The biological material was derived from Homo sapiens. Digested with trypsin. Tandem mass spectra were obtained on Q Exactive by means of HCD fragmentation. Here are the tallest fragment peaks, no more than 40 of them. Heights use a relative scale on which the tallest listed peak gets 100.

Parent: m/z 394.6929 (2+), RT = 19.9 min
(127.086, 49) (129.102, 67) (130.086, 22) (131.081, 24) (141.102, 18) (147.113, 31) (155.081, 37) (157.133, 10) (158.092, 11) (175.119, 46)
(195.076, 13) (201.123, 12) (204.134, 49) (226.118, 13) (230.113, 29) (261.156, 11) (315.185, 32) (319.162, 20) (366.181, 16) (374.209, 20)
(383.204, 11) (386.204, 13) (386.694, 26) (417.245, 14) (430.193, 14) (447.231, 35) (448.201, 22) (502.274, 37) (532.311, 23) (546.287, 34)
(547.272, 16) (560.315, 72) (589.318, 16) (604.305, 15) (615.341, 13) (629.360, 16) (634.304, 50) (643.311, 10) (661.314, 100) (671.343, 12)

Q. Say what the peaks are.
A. 147.113 [y1 +K], 204.134 [y2 +G], 319.162 [y3 +D], 448.201 [y4 +E], 547.272 [y5 +V], 634.304 [y6 +S], 366.181 [y7++ +P], 155.081 [b2 +GP], 129.102 [y1-H2O], 130.086 [y1-NH3], 430.193 [y4-H2O], 127.086 [a2]

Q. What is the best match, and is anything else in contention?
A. GPSVEDGK 0.99

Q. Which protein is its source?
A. Neurensin-2 (NRSN2, Q9GZP1), residues 14 to 21.

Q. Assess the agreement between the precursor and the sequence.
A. Theoretical m/z 394.6929; mass error +0.1 ppm.

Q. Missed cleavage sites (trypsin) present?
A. No site was missed.

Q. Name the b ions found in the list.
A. b2.